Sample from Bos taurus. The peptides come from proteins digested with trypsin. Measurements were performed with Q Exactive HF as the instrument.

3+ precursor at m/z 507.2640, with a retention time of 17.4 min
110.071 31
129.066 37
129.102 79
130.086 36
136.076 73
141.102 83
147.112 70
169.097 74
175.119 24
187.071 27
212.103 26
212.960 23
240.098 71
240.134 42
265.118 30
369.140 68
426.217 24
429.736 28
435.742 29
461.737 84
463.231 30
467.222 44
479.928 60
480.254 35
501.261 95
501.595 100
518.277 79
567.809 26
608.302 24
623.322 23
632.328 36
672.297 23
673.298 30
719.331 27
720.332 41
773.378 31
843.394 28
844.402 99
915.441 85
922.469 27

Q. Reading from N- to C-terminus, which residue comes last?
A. Lysine, K.

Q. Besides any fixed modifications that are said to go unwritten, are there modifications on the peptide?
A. Yes, oxidation on M10.

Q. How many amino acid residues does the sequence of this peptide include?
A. It contains 13 residues.

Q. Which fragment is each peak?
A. 129.102 [y1-H2O]; 130.086 [y1-NH3]; 147.112 [y1]; 187.071 [int AD]; 240.098 [b2-NH3]; 369.140 [b3-NH3]; 426.217 [y7(2+)]; 429.736 [y8-CH4SO(2+)]; 461.737 [y8(2+)]; 463.231 [y4-NH3]; 467.222 [b4-H2O]; 480.254 [y4]; 501.261 [parent-H2O(3+)]; 501.595 [parent-NH3(3+)]; 518.277 [y9(2+)]; 567.809 [y10(2+)]; 608.302 [y5]; 623.322 [y11-H2O(2+)]; 632.328 [y11(2+)]; 922.469 [y8]

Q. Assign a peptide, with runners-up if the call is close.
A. QQEVIADKQM[Oxidation]SVK
Certainty: 0.99

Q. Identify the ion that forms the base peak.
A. Peak m/z 501.595 -> parent-NH3(3+): the whole peptide after loss of ammonia.